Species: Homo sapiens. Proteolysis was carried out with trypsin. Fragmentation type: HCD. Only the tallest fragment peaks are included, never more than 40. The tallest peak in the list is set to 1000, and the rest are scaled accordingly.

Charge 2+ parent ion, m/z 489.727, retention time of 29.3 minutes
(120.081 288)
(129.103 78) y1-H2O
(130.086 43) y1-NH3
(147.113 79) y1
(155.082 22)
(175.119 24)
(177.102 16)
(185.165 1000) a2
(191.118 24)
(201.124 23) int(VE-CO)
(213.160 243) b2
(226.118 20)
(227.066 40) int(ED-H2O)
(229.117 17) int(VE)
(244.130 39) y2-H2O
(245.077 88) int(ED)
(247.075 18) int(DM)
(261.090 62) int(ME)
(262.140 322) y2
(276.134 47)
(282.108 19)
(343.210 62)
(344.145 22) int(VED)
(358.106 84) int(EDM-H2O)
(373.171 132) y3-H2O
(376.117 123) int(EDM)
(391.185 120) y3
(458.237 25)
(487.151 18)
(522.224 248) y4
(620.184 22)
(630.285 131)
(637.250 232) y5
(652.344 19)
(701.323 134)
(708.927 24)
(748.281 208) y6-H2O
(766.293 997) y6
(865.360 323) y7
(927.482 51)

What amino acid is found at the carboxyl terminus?
K (lysine).

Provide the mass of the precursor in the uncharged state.
From (m/z − 1.00728) × 2 we get 977.439 Da.

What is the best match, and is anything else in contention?
1) LVEDMEN[Deamidated]K [high]